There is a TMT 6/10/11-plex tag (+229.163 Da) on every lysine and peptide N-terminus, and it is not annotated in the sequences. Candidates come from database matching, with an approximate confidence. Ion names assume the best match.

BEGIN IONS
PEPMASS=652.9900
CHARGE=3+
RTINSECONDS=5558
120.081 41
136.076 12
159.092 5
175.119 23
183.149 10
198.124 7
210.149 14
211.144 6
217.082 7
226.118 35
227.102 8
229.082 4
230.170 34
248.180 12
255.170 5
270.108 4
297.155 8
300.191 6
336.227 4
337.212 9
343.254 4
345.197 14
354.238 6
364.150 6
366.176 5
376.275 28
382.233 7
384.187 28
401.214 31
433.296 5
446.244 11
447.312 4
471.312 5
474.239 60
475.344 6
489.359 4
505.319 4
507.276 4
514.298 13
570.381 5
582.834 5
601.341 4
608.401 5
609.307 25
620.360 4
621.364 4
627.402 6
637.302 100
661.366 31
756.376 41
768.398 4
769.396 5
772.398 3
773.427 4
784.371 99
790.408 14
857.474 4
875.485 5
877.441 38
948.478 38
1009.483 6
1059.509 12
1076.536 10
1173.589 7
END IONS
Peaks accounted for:
- 175.119: y1
- 401.214: y3
- 514.298: y4
- 661.366: y5
- 790.408: y6
- 877.441: y7
- 948.478: y8
- 1076.536: y9
- 1173.589: y10
- 345.197: b1
- 474.239: b2
- 637.302: b3
- 784.371: b4
- 1009.483: b6
- 384.187: y3-NH3
- 772.398: y6-H2O
- 1059.509: y9-NH3
- 446.244: a2
- 609.307: a3
- 756.376: a4
- 183.149: int(LP-CO)
- 198.124: int(PQ-CO)
- 211.144: int(LP)
- 217.082: int(SE)
- 226.118: int(PQ)
- 227.102: int(PE)
- 297.155: int(PQA)
- 364.150: int(SEF)
- 120.081: immonium F
- 136.076: immonium Y
- 230.170: cleaved tag
Proposed peptide: DEYFPQASEFLPER [99%]
Modified residues: only the fixed ones | Formula: C87[13C]4H130N19[15N]O28 | Calculated mass: 1955.9468 Da | Mass error: +0.7 ppm | Intensity explained: 79% | Source protein: Probable cytochrome P450 12a4, mitochondrial (Cyp12a4, Q9VE00) | Organism: Drosophila melanogaster | Neutral mass: 1955.948 Da

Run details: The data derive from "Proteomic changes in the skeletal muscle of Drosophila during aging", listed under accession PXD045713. Derived from Drosophila melanogaster. The sample: run type: fraction series; strain: w1118; material: thorax (skeletal muscle), male; mixed conditions: age 1 week and 8 weeks; fraction: 8. Cleavage enzyme: trypsin. Setup: Orbitrap Fusion, HCD.